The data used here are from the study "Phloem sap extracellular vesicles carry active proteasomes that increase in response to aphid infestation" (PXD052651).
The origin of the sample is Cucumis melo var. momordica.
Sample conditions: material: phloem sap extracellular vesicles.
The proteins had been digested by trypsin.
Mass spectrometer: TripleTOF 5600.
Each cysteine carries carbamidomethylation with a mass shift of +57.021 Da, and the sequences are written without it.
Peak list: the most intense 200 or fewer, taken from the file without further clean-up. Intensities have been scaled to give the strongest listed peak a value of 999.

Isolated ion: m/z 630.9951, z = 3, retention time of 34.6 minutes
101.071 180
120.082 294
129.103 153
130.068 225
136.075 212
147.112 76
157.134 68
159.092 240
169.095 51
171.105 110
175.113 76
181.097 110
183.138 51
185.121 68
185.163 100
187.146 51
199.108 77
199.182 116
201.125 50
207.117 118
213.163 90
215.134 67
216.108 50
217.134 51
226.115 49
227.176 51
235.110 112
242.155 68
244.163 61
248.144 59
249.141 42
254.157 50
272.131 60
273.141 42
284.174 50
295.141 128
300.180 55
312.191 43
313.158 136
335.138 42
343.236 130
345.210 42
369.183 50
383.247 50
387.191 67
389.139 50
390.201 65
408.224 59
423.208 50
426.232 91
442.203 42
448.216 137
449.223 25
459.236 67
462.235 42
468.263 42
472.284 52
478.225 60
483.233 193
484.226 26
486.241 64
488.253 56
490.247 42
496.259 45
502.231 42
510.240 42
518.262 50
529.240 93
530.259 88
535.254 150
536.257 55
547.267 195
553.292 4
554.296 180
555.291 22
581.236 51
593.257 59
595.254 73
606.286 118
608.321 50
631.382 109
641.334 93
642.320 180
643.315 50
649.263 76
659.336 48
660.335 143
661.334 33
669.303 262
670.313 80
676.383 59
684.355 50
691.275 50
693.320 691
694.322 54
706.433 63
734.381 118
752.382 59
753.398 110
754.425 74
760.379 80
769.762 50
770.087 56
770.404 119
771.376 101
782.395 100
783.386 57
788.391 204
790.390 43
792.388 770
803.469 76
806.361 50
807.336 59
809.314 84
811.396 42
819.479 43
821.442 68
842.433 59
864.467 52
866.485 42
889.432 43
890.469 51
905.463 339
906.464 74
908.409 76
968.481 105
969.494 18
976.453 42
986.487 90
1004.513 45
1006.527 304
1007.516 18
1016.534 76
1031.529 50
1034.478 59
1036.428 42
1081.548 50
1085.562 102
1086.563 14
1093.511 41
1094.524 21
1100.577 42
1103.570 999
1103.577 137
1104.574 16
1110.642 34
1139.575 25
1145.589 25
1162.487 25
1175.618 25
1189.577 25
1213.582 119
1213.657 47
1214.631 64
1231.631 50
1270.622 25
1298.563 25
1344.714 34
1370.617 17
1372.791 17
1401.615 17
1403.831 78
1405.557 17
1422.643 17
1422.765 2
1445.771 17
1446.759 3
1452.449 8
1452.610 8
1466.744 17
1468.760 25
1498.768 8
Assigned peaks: 1103.570: y10+, 792.388: y7+, 693.320: y6+, 905.463: y8+, 1006.527: y9+, 120.082: imm F, 159.092: imm W, 788.391: b7+, 642.320: b6-H2O+, 101.071: imm Q, 129.103: y1-H2O+, 535.254: y4+, 660.335: b6+, 448.216: y3+, 207.117: a2+, 606.286: y5+, 235.110: b2+, 181.097: internal-PT-H2O, 968.481: b9-H2O+, 1085.562: y10-H2O+, 771.376: b7-NH3+, 529.240: b5-H2O+, 426.232: internal-PNTL, 986.487: b9+, 199.108: internal-PT, 147.112: y1+, 906.464: y8+ iso1, 536.257: y4+ iso1, 694.322: y6+ iso1, 643.315: b6-NH3+, 1231.631: y11+, 1081.548: b10-H2O+, 312.191: internal-PTI, 1344.714: y12+, 661.334: b6+ iso1, 449.223: y3+ iso1, 1445.771: y13+, 1104.574: y10+ iso1, 1086.563: y10-H2O+ iso1
Rank 1: FSPNTLQPTIVSASWDK
Confidence: 0.99
Other contenders: none
Modified residues: none
Chemical formula: C86H131N21O27
Matched intensity: 44%
Cleavages seen: 13 of 16
Taxon: Cucumis melo